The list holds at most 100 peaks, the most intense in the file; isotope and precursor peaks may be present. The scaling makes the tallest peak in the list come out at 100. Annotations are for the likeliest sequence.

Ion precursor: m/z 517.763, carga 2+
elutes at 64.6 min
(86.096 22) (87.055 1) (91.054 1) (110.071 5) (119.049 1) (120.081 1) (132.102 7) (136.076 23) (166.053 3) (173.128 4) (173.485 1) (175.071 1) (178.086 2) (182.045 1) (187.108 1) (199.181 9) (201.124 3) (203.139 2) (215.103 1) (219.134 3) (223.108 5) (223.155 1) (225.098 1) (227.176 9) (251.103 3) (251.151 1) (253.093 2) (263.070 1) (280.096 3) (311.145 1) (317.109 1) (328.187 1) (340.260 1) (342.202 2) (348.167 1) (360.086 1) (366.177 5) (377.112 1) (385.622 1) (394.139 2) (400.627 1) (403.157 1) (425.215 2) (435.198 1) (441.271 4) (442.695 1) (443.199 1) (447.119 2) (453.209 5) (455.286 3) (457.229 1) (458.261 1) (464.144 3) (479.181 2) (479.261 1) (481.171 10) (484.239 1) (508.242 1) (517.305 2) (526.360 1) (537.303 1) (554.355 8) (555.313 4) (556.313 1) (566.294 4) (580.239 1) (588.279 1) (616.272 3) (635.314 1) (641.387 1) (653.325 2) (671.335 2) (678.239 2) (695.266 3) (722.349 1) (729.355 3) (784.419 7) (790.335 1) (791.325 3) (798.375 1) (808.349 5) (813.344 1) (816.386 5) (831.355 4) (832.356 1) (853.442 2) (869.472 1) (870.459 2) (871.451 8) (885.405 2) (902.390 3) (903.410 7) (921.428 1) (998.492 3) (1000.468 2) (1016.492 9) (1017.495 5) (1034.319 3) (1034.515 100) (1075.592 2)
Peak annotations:
166.053,y1+
280.096,y2+
394.139,y3+
481.171,y4+
580.239,y5+
695.266,y6+
808.349,y7+
921.428,y8+
227.176,b2+
340.260,b3+
455.286,b4+
554.355,b5+
641.387,b6+
869.472,b8+
263.070,y2-NH3+
377.112,y3-NH3+
464.144,y4-NH3+
678.239,y6-NH3+
790.335,y7-H2O+
791.325,y7-NH3+
199.181,a2+
526.360,a5+
1034.515,precursor+
328.187,internal IDV
342.202,internal LID
441.271,internal LIDV
86.096,immonium L/I
87.055,immonium N
Ranked matches: {"ILIDVSNNM[Oxidation]": "99%"}
PTMs: oxidation on M9; Theoretical neutral mass: 1033.5114 Da; Intensity explained: 51%; Bonds covered: 8 of 8; Protein: Metalloreductase STEAP2 (STEAP2, Q8NFT2); Location: 112-120; Organism: Homo sapiens; Precursor neutral mass: 1033.511 Da

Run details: Species of origin: Homo sapiens. Recorded for this sample: run type: fraction series; strain: SK-N-MC expressing HLA-A*02:01; material: cells; health: Ewing sarcoma; treatment: untreated; extract: HLA class I peptides (bb7.2 immunoprecipitation); fraction: 1. The peptides were not produced by a protease digestion step. Measurements were performed with Orbitrap Fusion as the instrument.